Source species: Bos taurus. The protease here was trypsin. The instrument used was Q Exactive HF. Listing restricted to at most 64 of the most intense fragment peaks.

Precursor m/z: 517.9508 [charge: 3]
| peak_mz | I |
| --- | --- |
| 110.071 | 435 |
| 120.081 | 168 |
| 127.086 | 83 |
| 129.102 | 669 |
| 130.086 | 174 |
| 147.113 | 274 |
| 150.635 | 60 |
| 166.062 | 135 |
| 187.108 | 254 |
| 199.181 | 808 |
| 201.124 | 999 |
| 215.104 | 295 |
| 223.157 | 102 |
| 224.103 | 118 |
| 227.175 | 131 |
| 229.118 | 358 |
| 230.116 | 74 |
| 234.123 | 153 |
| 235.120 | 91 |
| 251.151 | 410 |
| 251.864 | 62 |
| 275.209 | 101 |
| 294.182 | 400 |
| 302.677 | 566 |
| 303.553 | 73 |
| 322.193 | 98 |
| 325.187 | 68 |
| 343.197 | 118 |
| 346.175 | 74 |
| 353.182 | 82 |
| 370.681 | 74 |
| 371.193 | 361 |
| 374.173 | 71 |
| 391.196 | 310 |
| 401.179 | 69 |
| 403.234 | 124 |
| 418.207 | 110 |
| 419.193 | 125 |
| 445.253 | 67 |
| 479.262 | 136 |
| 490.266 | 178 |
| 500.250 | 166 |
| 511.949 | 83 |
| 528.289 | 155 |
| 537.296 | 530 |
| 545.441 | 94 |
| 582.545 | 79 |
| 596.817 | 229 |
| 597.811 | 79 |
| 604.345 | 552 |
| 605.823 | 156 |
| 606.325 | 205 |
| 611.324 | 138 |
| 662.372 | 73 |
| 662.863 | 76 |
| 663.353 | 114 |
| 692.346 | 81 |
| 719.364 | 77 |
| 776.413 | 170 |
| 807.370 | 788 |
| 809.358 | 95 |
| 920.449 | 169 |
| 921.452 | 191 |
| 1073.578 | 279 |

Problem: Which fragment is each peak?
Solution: 147.113 y1, 275.209 y2, 776.413 y6, 445.253 y7^2, 1073.578 y9, 537.296 y9^2, 605.823 y10^2, 662.372 y11^2, 229.118 b2, 479.262 b4, 663.353 b6, 129.102 y1-H2O, 130.086 y1-NH3, 322.193 y5-H2O^2, 528.289 y9-H2O^2, 596.817 y10-H2O^2, 201.124 a2, 511.949 p-H2O^3, 110.071 imm. H, 606.325 y10^2 iso1

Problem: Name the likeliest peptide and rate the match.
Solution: DLLHPSLDEEKKK
Probability correct: 99%

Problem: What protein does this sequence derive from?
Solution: Small ribosomal subunit protein eS27-like (RPS27L, Q3T0B7), residues 6 to 18 (shared; other genes: 3).

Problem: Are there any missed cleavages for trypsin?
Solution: 2: after K11 and K12.

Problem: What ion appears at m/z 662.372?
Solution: m/z 662.372 is due to y11^2, that is, the last 11 residues (LHPSLDEEKKK), charge 2+.